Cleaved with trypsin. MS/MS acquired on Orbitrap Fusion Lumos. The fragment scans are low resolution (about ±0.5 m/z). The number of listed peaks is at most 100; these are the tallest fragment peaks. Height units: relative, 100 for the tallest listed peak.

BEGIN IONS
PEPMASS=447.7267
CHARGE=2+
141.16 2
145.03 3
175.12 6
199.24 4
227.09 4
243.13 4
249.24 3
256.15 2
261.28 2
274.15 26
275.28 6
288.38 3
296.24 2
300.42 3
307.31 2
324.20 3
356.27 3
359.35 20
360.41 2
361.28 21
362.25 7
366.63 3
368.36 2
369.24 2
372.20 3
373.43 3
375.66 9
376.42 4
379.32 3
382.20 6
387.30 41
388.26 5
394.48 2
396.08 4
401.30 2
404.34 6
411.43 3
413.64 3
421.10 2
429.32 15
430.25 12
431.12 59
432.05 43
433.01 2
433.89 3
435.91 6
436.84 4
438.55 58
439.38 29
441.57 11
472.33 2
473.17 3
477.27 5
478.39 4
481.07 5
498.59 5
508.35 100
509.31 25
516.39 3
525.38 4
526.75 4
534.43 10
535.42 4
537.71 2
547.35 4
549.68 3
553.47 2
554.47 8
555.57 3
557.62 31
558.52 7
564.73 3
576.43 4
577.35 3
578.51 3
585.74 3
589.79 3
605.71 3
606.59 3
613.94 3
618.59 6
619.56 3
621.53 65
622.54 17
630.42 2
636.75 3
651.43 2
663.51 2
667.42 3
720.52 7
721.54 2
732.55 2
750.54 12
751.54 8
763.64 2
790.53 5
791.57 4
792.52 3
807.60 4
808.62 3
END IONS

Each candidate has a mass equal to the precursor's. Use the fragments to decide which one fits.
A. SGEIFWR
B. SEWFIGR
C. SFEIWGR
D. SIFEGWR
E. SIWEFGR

A, that is, SGEIFWR.

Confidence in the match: 0.99
Peaks accounted for:
  508.35 y3+
  621.53 y4+
  438.55 prec-H2O++
  387.30 b4+
  274.15 b3+
  509.31 y3+ isotope
  361.28 y2+
  359.35 a4+
  622.54 y4+ isotope
  750.54 y5+
  534.43 b5+
  375.66 y5++
  751.54 y5+ isotope
  362.25 y2+ isotope
  720.52 b6+
  388.26 b4+ isotope
  807.60 y6+
  535.42 b5+ isotope
  516.39 b5-H2O+
  369.24 b4-H2O+
  721.54 b6+ isotope
  256.15 b3-H2O+